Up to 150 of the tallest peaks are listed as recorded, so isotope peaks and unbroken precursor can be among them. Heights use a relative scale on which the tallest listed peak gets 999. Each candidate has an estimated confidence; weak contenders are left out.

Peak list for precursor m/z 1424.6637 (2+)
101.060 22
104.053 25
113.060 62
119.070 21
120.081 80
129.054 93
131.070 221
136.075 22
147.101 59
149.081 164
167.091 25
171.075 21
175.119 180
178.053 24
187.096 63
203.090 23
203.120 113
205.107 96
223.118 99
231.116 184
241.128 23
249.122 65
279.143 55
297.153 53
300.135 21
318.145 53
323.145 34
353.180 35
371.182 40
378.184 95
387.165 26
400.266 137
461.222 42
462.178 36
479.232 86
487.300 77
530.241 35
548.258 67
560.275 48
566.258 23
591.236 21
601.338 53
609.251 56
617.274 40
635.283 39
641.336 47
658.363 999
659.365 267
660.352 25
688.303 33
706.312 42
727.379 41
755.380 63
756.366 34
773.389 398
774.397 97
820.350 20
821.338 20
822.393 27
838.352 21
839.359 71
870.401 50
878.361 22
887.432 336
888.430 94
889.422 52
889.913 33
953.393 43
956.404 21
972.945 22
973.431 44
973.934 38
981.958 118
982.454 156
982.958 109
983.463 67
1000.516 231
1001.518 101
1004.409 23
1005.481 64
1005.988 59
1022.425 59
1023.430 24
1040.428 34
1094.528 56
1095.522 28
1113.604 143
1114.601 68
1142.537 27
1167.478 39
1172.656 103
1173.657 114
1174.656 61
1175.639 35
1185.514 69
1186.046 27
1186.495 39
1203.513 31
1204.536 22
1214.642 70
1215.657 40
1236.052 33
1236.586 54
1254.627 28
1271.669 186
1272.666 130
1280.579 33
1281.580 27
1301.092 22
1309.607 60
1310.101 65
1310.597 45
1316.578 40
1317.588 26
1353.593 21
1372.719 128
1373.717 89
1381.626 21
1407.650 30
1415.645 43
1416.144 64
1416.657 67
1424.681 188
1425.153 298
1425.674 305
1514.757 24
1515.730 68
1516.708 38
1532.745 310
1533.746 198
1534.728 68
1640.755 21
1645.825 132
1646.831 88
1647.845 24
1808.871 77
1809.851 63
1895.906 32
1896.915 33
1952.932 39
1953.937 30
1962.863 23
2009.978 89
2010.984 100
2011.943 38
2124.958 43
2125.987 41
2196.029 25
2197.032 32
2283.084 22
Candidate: MVFTSSADGGSYIC[Carbamidomethyl]TGTLLNN[Deamidated]GNSPKR (confidence 99%)
Monoisotopic mass: 2847.3167 Da; Precursor mass error: -1.4 ppm; Cleavages seen: 23 of 26; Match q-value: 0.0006
Annotated peaks: y1 175.119, y3 400.266, y4 487.300, y5 601.338, y6 658.363, y7 773.389, y8 887.432, y9 1000.516, y10 1113.604, y11 1214.642, y12 1271.669, y13 1372.719, y14 1532.745, y15 1645.825, y16 1808.871, y17 1895.906, y18 1952.932, y19 2009.978, y19++ 1005.481, y21 2196.029, y22 2283.084, y25++ 1309.607, b2 231.116, b3 378.184, b4 479.232, b5 566.258, b8 839.359, b10 953.393, b11 1040.428, b12 1203.513, b13 1316.578, y6-NH3 641.336, y7-H2O 755.380, y7-NH3 756.366, y8-NH3 870.401, y12-NH3 1254.627, y14-H2O 1514.757, y14-NH3 1515.730, y25-NH3++ 1301.092, b4-H2O 461.222, b5-H2O 548.258, b6-H2O 635.283, b7-H2O 706.312, b8-H2O 821.338, b9-H2O 878.361, b11-H2O 1022.425, a2 203.120, p-H2O++ 1415.645, internal FT 249.122, imm(M) 104.053, imm(F) 120.081, imm(Y) 136.075, y6 13C 659.365, y7 13C 774.397, y8 13C 888.430, y9 13C 1001.518, y19++ 13C 1005.988, b11-H2O 13C 1023.430, y10 13C 1114.601, y12 13C 1272.666, y25++ 13C 1310.101, y25++ 13C2 1310.597, b13 13C 1317.588, y13 13C 1373.717, p-H2O++ 13C 1416.144, p-H2O++ 13C2 1416.657, y14 13C 1533.746, y15 13C 1646.831, y15 13C2 1647.845, y17 13C 1896.915, y18 13C 1953.937, y19 13C 2010.984, y21 13C 2197.032

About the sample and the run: Protease for the digest: trypsin. Acquisition details: instrument Q Exactive, fragmentation HCD.